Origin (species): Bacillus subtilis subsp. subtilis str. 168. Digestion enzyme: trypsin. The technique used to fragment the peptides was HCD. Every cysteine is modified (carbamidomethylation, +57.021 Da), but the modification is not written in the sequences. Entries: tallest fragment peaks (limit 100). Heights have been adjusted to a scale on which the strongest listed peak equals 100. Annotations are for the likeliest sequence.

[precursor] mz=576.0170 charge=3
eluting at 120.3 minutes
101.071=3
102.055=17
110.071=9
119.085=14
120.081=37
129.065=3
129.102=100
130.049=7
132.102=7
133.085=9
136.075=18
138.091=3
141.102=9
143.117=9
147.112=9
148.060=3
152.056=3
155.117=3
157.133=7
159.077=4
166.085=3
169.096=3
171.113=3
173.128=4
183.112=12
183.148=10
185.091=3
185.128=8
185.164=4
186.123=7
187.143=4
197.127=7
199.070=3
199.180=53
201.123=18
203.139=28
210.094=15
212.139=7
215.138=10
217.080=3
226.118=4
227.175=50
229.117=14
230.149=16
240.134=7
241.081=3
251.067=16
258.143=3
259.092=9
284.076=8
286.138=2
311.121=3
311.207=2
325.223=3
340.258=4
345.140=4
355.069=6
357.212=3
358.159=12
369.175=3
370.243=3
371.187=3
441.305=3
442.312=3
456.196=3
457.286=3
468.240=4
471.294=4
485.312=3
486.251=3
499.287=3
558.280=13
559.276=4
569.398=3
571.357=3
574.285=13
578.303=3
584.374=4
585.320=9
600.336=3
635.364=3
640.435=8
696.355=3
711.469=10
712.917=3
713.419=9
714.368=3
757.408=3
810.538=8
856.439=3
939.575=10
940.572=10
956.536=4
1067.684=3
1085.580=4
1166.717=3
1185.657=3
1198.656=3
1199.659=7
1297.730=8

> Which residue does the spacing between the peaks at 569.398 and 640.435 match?
The observed gap, 71.037, agrees with the residue mass of alanine (A), 71.037.

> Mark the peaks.
- 203.139: y(2) +LA
- 227.175: b(2) +LL
- 340.258: b(3) +I
- 441.305: b(4) +T
- 569.398: b(5) +K
- 640.435: b(6) +A
- 711.469: b(7) +A
- 810.538: b(8) +V
- 939.575: b(9) +E
- 1067.684: b(10) +K
- 712.917: b(13)^2 +VEE
- 185.128: y(2)-H2O
- 499.287: y(9)-H2O^2
- 199.180: a(2)
- 357.212: internal VEK
- 358.159: internal VEE
- 370.243: internal KAAV
- 371.187: internal AAVE
- 486.251: internal EKVE
- 102.055: E immonium
- 940.572: b(9)+i

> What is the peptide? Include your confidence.
LLITKAAVEKVEEVLA
Estimated confidence: very high
Other candidates: none close

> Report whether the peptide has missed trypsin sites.
Yes: after K5 and K10 (2 in all).

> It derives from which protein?
Large ribosomal subunit protein uL4 (rplD, P42921), residues 192 to 207.

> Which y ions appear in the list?
y2.

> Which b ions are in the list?
b2, b3, b4, b5, b6, b7, b8, b9, b10 and b13.